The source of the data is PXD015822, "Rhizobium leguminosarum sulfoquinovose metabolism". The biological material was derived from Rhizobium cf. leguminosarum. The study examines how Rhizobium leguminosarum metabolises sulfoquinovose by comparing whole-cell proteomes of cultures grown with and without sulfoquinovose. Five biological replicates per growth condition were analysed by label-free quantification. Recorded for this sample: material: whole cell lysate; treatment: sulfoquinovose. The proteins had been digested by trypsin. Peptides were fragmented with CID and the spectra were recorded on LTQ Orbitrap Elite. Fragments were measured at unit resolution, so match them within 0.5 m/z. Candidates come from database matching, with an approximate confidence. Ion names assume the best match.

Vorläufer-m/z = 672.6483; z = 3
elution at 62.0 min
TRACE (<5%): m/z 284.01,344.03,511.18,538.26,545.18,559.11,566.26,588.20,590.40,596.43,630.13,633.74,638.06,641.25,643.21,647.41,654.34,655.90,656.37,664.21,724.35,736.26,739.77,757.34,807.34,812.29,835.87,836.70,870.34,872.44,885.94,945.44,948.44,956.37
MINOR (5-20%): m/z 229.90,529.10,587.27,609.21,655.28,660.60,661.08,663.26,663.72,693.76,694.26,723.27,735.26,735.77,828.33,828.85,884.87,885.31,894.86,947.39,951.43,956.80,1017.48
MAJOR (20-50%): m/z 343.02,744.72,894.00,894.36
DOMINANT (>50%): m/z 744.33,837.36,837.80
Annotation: 538.26 y4, 609.21 y5, 723.27 y6, 870.34 y7, 643.21 y11++, 693.76 y12++, 744.33 y13++, 837.36 y14++, 894.36 y15++, 951.43 y16++, 229.90 b2, 343.02 b3, 529.10 b4, 630.13 b5, 545.18 b9++, 647.41 b11++, 739.77 b13++, 735.26 y13-H2O++, 884.87 y15-H2O++, 511.18 b4-H2O, 956.37 b8-H2O, 828.33 b7-H2O or y14-H2O++, 724.35 y6 M+1
Potential peptides:
1. NDLWTTDKDGFNAYVEK 0.99
Modifications: none
Formula: C90H130N22O31
Calculated mass: 2014.9272 Da
Intensity explained: 45%
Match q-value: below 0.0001